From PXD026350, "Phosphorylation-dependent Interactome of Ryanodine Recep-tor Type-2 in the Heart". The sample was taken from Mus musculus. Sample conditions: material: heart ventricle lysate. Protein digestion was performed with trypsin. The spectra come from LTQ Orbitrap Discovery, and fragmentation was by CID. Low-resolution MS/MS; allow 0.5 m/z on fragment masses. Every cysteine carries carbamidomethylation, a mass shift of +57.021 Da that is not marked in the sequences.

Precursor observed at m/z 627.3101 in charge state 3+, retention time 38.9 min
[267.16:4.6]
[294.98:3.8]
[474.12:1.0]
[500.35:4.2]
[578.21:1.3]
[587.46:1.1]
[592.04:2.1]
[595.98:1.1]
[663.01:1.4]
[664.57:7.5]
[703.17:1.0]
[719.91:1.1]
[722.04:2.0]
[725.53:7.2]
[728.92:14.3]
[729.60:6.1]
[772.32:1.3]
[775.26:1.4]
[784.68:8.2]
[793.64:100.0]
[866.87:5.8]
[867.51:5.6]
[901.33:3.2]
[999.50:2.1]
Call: FFEEVNDPAKNDALE(+14.02)K
Estimated confidence: 80%
Measured neutral mass: 1878.908 Da
Assignments:
y14++	793.64
y13++	728.92
y14-H2O++ or y14-NH3++	784.68
y12++	664.57
y15++	866.87
a2	267.16
y9++	500.35
b2	294.98
y9	999.50
y4	474.12